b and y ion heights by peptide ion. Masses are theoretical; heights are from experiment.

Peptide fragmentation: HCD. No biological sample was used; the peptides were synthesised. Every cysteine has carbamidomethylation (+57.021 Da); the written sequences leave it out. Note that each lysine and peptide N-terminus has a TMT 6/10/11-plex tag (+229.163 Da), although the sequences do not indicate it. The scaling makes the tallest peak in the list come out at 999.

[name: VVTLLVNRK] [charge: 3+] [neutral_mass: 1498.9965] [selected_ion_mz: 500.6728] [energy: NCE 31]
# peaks
586.39=999 y8++
642.44=999 b4+
755.52=833 b5+
376.28=500 y1+
486.33=500 y6++
329.24=333 b1+
529.35=333 b3+
562.87=333 b8++
536.86=166 y7++
//

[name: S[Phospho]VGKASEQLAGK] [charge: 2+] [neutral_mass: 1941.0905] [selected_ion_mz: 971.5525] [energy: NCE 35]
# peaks
433.30=999 y2+
376.28=789 y1+
504.33=689 y3+
773.47=480 y11++
723.94=450 y10++
961.55=440 y7+
617.42=380 y4+
745.48=370 y5+
1032.59=360 y8+
1446.87=270 y10+
695.43=200 y9++
874.52=200 y6+
397.17=190 b1+
1545.94=110 y11+
1389.85=100 y9+
//

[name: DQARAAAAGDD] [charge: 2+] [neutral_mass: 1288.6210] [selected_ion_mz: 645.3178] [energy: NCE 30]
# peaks
578.80=999 b10++
345.20=140 b1+
945.44=80 y10+
492.77=70 b8++
457.26=60 b7++
521.29=60 b9++
421.74=50 b6++
249.07=30 y2+
377.13=30 y4+
134.04=20 y1+
306.09=20 y3+
386.22=20 b5++
448.17=20 y5+
473.26=20 b2+
817.38=20 y9+
544.29=10 b3+
700.39=10 b4+
//

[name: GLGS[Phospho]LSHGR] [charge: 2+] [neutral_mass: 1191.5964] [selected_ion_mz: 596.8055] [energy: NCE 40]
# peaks
175.12=999 y1+
287.19=400 b1+
232.14=360 y2+
569.32=310 y5+
369.20=300 y3+
400.28=280 b2+
457.30=230 b3+
456.23=220 y4+
//

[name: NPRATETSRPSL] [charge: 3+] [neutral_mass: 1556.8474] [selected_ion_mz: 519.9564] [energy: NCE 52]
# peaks
344.21=999 b1+
299.19=190 b3++
316.19=180 y3+
449.75=130 b6++
219.13=110 y2+
660.37=100 y6+
441.27=80 b2+
559.32=60 y5+
385.23=50 b5++
543.79=50 b8++
789.41=50 y7+
961.49=50 y9+
132.10=40 y1+
500.27=40 b7++
890.46=40 y8+
472.29=20 y4+
898.49=20 b6+
1086.57=20 b8+
334.71=10 b4++
607.83=10 y11++
//

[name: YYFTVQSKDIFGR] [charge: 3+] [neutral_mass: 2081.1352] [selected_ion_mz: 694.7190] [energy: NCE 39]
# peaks
492.29=999 y4+
795.93=764 b9++
393.23=509 b1+
175.12=450 y1+
556.30=372 b2+
703.37=313 b3+
804.41=313 b4+
845.46=255 y12++
954.52=176 b12++
379.21=157 y3+
763.93=157 y11++
232.14=137 y2+
690.40=137 y10++
607.32=118 y5+
903.48=118 b5+
852.47=98 b10++
1051.61=98 y7+
590.34=78 y8++
639.87=78 y9++
738.42=78 b8++
1031.54=59 b6+
1179.67=59 y8+
1278.74=59 y9+
482.79=39 y6++
526.31=39 y7++
926.01=39 b11++
1379.78=39 y10+
1526.85=20 y11+
//

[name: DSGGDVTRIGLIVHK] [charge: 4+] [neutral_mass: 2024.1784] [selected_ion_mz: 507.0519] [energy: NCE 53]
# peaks
376.28=999 y1+
661.30=979 b5+
513.33=320 y2+
345.20=270 b1+
509.26=220 b8++
760.37=220 b6+
257.17=210 y2++
546.27=150 b4+
594.31=120 b10++
489.25=100 b3+
432.23=90 b2+
861.42=90 b7+
725.49=70 y4+
565.80=30 b9++
650.86=30 b11++
//

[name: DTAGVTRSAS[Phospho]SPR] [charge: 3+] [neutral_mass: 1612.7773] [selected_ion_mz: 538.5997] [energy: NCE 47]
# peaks
574.30=999 b4+
175.12=559 y1+
446.24=360 b2+
673.37=260 b5+
345.20=250 b1+
517.28=250 b3+
272.17=200 y2+
359.20=100 y3+
465.76=80 b7++
544.80=80 b9++
509.28=70 b8++
774.42=60 b6+
//